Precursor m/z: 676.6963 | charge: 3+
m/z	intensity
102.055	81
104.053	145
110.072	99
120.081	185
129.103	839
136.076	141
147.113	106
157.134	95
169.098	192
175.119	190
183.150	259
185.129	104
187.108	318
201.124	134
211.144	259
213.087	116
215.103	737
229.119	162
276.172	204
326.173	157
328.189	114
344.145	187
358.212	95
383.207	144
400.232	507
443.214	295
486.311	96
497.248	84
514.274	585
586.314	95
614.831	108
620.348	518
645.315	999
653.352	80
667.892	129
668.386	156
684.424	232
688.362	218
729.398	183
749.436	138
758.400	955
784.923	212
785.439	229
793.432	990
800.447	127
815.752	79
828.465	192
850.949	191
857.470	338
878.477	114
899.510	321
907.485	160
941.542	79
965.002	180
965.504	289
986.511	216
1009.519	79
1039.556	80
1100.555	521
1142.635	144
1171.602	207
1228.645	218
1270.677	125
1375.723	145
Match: VDLDPIFKNEVIMNPQR
Estimated confidence: 0.99
Runners-up: nothing close
Monoisotopic mass: 2027.0510 Da
Error: +7.9 ppm
Intensity explained: 73%
Protein match: DUF2193 domain-containing protein (MMP0961, Q6LYM9)
Protein positions: 408-424
Organism: Methanococcus maripaludis
Precursor neutral mass: 2027.067 Da
Order taken from the database: P5-I6, P15-Q16
Peaks accounted for: [(645.315, "y5"), (793.432, "y13^2"), (758.400, "y6"), (215.103, "b2"), (514.274, "y4"), (1100.555, "y9"), (400.232, "y3"), (857.470, "y7"), (187.108, "a2"), (443.214, "b4"), (965.504, "y16^2+i"), (183.150, "int(PI-CO)"), (211.144, "int(PI)"), (1228.645, "y10"), (688.362, "y11^2"), (986.511, "y8"), (784.923, "y13-NH3^2"), (1171.602, "b10"), (276.172, "int(FK)"), (850.949, "y14^2"), (175.119, "y1"), (344.145, "int(DLD)"), (120.081, "imm(F)"), (729.398, "int(PIFKNE)"), (965.002, "y16^2"), (229.119, "int(DL)"), (907.485, "y15^2"), (326.173, "int(LDP)"), (1375.723, "y11"), (104.053, "imm(M)"), (383.207, "y3-NH3"), (201.124, "int(DL-CO)"), (1270.677, "b11"), (213.087, "int(DP)"), (328.189, "b3"), (614.831, "y10^2"), (486.311, "int(PIFK)"), (358.212, "int(PIF)"), (497.248, "y4-NH3"), (102.055, "imm(E)"), (653.352, "b6")]

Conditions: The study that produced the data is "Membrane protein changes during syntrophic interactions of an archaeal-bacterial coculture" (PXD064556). Organisms in this study: Nitratidesulfovibrio vulgaris str. Hildenborough and Methanococcus maripaludis S2. Sample details: treatment: monoculture; material: whole cells; medium: CCMA medium, anaerobic, 37 °C; time: stationary phase. Digested with trypsin. Spectra were acquired by HCD fragmentation; the instrument was Orbitrap Exploris 480.